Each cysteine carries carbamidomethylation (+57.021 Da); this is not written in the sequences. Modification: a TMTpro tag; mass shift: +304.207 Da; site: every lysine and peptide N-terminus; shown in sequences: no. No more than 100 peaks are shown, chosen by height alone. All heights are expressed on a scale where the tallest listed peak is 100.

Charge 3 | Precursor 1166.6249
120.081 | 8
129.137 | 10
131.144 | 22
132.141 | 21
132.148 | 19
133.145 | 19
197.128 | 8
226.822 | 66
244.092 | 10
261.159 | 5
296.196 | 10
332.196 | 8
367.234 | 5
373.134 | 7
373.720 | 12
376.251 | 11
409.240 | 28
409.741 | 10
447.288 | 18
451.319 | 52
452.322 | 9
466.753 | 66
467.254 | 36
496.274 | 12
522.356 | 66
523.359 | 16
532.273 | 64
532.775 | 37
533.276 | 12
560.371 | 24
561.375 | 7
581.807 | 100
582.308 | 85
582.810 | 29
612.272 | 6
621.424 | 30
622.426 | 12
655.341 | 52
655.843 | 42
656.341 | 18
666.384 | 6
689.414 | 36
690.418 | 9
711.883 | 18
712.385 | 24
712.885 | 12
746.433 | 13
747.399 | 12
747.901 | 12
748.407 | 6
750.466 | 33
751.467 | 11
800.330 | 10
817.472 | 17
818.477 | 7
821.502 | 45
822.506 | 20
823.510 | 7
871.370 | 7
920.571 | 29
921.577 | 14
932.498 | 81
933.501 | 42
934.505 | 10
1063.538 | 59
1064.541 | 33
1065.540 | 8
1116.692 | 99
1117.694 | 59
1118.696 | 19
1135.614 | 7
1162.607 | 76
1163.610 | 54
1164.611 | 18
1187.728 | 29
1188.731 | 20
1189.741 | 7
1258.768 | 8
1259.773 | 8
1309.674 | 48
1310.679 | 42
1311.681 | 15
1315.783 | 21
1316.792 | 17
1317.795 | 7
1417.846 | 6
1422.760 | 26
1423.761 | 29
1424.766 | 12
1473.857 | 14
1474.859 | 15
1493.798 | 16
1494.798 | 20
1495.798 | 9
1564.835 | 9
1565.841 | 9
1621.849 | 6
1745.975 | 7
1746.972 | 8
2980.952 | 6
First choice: AALEGADMVFIAAGMGGGTGTGAAPVVAEVAK 0.99
PTMs: only the fixed ones
Bond coverage: 26 of 31
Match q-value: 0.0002
Neutral mass: 3496.853 Da
Stretches of unproven order: G16-T19, G20-T21, P25-V26
Fragment ions: imm. F = 120.081; tag reporter = 129.137; tag reporter = 131.144; tag reporter = 132.141; tag reporter = 132.148; tag reporter = 133.145; PV internal = 197.128; GAD internal = 244.092; FI internal = 261.159; PVV internal = 296.196; FIA internal = 332.196; APVV internal = 367.234; EGAD internal = 373.134; b1+ = 376.251; b2+ = 447.288; y1+ = 451.319; y1+ isotope = 452.322; PVVAE internal = 496.274; y2+ = 522.356; y2+ isotope = 523.359; b3+ = 560.371; b3+ isotope = 561.375; y3+ = 621.424; y3+ isotope = 622.426; b4+ = 689.414; b4+ isotope = 690.418; b5+ = 746.433; y4+ = 750.466; y4+ isotope = 751.467; b6+ = 817.472; b6+ isotope = 818.477; y5+ = 821.502; y5+ isotope = 822.506; y5+ 2nd isotope = 823.510; y6+ = 920.571; y6+ isotope = 921.577; b7+ = 932.498; b7+ isotope = 933.501; b7+ 2nd isotope = 934.505; b8+ = 1063.538; b8+ isotope = 1064.541; b8+ 2nd isotope = 1065.540; y8+ = 1116.692; y8+ isotope = 1117.694; y8+ 2nd isotope = 1118.696; b9+ = 1162.607; b9+ isotope = 1163.610; b9+ 2nd isotope = 1164.611; y9+ = 1187.728; y9+ isotope = 1188.731; y9+ 2nd isotope = 1189.741; y10+ = 1258.768; y10+ isotope = 1259.773; b10+ = 1309.674; b10+ isotope = 1310.679; b10+ 2nd isotope = 1311.681; y11+ = 1315.783; y11+ isotope = 1316.792; y11+ 2nd isotope = 1317.795; b11+ = 1422.760; b11+ isotope = 1423.761; b11+ 2nd isotope = 1424.766; y13+ = 1473.857; y13+ isotope = 1474.859; b12+ = 1493.798; b12+ isotope = 1494.798; b12+ 2nd isotope = 1495.798; b13+ = 1564.835; b13+ isotope = 1565.841; b14+ = 1621.849; y17+ = 1745.975; y17+ isotope = 1746.972

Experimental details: enzyme=trypsin. The mass spectrometer used for acquisition was Orbitrap Fusion Lumos.